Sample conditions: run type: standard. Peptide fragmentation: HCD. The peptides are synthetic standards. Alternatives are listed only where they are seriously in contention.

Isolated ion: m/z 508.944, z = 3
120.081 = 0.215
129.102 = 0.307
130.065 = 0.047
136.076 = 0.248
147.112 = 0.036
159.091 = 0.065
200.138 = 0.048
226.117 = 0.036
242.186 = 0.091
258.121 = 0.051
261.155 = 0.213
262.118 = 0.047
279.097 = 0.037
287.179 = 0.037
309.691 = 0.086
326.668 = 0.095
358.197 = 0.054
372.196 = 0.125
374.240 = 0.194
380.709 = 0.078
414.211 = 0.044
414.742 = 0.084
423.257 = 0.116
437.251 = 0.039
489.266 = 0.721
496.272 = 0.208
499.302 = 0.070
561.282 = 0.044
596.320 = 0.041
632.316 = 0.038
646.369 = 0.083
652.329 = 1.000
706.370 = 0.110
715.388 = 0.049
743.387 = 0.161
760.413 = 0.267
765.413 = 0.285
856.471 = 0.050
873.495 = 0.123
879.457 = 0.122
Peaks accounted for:
147.112	y1 +K
261.155	y2 +N
374.240	y3 +I
489.266	y4 +D
652.329	y5 +Y
326.668	y5^2
765.413	y6 +L
879.457	y7 +N
706.370	y11^2
242.186	b2 +LK
499.302	b4 +WA
646.369	b5 +F
760.413	b6 +N
380.709	b6^2
873.495	b7 +L
437.251	b7^2
129.102	y1-H2O
743.387	b6-NH3
372.196	b6-NH3^2
856.471	b7-NH3
258.121	WA internal
262.118	FN internal
279.097	YD internal
120.081	imm F
136.076	imm Y
159.091	imm W
Leading candidate: LKWAFNLYDINK [confident]
Mods: none
Theoretical neutral mass: 1523.8136 Da
Order not fixed by the main ion series: W3-A4